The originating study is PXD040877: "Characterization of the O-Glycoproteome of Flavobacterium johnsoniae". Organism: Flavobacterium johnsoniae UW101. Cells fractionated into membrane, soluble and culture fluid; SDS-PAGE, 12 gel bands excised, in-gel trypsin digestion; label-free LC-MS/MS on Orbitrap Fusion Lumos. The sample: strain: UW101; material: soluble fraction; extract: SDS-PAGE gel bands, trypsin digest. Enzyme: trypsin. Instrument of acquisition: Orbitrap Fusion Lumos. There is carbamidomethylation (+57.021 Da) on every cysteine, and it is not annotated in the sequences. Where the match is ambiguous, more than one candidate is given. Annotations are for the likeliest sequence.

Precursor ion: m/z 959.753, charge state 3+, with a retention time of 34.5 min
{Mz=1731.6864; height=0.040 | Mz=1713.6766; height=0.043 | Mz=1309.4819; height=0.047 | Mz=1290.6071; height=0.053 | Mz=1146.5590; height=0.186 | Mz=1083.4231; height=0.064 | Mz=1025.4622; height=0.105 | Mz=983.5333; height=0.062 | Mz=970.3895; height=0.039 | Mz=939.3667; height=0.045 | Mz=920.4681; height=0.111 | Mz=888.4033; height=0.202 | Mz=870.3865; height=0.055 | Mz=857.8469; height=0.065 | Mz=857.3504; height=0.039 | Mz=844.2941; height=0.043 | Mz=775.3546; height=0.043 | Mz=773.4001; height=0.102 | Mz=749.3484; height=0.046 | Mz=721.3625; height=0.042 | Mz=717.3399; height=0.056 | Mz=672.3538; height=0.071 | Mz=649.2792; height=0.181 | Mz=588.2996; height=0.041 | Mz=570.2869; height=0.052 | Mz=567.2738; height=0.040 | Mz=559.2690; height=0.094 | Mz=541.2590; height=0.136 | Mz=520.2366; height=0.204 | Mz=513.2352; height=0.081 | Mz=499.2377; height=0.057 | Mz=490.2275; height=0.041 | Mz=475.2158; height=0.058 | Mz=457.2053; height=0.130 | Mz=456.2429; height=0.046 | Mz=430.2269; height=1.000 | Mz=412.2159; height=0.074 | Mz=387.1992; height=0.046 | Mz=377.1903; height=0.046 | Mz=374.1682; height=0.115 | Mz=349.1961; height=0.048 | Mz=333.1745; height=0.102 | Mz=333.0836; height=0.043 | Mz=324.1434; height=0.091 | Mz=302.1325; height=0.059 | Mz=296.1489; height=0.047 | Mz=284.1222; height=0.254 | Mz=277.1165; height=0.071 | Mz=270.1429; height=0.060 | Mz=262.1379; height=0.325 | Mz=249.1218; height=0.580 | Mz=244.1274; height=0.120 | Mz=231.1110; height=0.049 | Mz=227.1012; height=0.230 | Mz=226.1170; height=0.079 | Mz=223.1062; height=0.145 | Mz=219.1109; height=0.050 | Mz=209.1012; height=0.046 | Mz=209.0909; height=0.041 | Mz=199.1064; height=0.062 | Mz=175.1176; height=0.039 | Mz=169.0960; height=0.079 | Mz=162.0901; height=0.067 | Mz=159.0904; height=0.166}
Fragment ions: 262.1379 = y2 +DK; 333.1745 = y3 +A; 430.2269 = y4 +P; 559.2690 = y5 +E; 672.3538 = y6 +L; 773.4001 = y7 +T; 387.1992 = y7(2+); 920.4681 = y8 +F; 1146.5590 = y10 +PE; 1290.6071 = y12 +GS; 277.1165 = b2 +[Delta:H(2)C(2)]-SY; 520.2366 = b4 +KD; 649.2792 = b5 +E; 888.4033 = b8 +PAA; 1025.4622 = b9 +H; 513.2352 = b9(2+); 1731.6864 = b15; 244.1274 = y2-18; 412.2159 = y4-18; 541.2590 = y5-18; 870.3865 = b8-18; 1713.6766 = b15-18; 857.3504 = b15-18(2+); 970.3895 = b17-18(2+); 249.1218 = a2; 169.0960 = PA internal; 199.1064 = EP-28 internal; 209.0909 = EP-18 internal; 209.1012 = AH internal; 227.1012 = EP internal; 284.1222 = PAD internal; 296.1489 = HW-28 internal; 324.1434 = HW internal; 333.0836 = CDG internal; 374.1682 = PEF internal; 377.1903 = PAAH internal; 475.2158 = PEFT internal; 588.2996 = PEFTL internal; 717.3399 = PEFTLE internal; 159.0904 = imm(W); 857.8469 = b15-18(2+) iso1
Plausible peptides:
1) [Delta:H(2)C(2)]-SYKDEPAAHWTCDGSPEFTLEPADK (85%)
2) something else (15%)
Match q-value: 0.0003; Order not shown by the fragments: S1-Y2, K3-D4, P6-A8, W10-D13, G14-S15, P16-E17, D24-K25